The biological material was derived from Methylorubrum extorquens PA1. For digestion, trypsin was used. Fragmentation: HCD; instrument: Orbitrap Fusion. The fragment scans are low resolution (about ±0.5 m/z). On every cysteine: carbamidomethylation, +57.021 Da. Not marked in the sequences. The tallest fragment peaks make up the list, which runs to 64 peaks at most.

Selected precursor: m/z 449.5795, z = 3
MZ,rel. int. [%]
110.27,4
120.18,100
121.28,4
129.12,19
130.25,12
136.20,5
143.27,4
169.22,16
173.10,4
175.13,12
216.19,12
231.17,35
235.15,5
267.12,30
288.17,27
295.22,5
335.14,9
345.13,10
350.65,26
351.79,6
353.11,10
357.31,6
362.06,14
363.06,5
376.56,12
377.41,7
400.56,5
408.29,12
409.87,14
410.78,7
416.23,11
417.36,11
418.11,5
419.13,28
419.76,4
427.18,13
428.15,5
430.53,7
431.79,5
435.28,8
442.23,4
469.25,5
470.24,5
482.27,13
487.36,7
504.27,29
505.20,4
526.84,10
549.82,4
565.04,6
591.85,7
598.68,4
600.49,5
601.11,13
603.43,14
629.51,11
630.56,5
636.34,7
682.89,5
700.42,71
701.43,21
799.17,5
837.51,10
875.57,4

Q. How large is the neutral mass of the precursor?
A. 1345.717 Da. Working: subtract the proton mass 1.00728 from the m/z, then multiply by 3.

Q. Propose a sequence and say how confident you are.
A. FFSKHPVSELR (very strong, 99%)

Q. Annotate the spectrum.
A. {"F immonium": 120.18, "y1": 175.13, "a2": 267.12, "y2": 288.17, "b2": 295.22, "y6^2+": 350.65, "y7^2+": 419.13, "a4": 482.27, "y4-NH3": 487.36, "y4": 504.27, "y4 iso1": 505.20, "y9^2+": 526.84, "y10^2+": 600.49, "y5": 603.43, "y6": 700.42, "y6 iso1": 701.43, "y7": 837.51}

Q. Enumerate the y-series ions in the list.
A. y1, y2, y4, y5, y6, y7, y9 and y10.

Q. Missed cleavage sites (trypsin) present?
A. The missed-cleavage count is 1, with no cut after K4.